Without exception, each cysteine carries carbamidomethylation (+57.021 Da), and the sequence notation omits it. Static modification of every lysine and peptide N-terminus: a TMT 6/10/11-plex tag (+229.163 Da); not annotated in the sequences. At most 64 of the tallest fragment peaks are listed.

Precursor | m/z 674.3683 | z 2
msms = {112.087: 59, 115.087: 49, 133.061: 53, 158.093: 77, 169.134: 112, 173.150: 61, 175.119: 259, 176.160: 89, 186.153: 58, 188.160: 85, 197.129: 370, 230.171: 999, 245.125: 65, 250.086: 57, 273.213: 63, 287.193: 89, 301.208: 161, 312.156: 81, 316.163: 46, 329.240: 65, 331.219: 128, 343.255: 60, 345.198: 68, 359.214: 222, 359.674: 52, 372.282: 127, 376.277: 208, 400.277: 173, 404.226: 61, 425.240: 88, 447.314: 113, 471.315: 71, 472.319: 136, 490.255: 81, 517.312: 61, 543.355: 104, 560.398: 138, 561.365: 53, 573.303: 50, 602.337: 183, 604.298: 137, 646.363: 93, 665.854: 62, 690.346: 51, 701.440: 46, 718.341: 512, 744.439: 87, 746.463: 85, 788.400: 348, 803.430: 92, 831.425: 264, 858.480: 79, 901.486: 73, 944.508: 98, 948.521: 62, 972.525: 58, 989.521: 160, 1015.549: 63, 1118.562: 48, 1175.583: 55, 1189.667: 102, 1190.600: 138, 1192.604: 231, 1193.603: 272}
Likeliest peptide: EMNNIIAASR
Estimated confidence: 99%
PTMs: only the fixed ones; Calculated monoisotopic mass: 1346.7179 Da; Precursor mass error: +3.1 ppm; Bonds covered: 8 of 9; Cleavage: one end was not made by the enzyme; Residues whose order the peaks leave open: A8-S9
Assigned peaks: imm R-NH3 at 112.087, y1-NH3 at 158.093, y1 at 175.119, whole tag at 230.171, y2-NH3 at 245.125, y3-NH3 at 316.163, a1 at 331.219, b1 at 359.214, y4 at 404.226, b2 at 490.255, y5 at 517.312, b3 at 604.298, precursor-NH3++ at 665.854, a4 at 690.346, b4 at 718.341, y7 at 744.439, a5 at 803.430, b5 at 831.425, y8 at 858.480, b6 at 944.508, y9 at 989.521, b7 at 1015.549

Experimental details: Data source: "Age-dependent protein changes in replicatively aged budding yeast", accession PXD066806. Source species: Saccharomyces cerevisiae. Sample details: strain: BY4743 (diploid); material: isolated nuclei. The enzyme used for digestion was trypsin. The spectra were recorded on Q Exactive.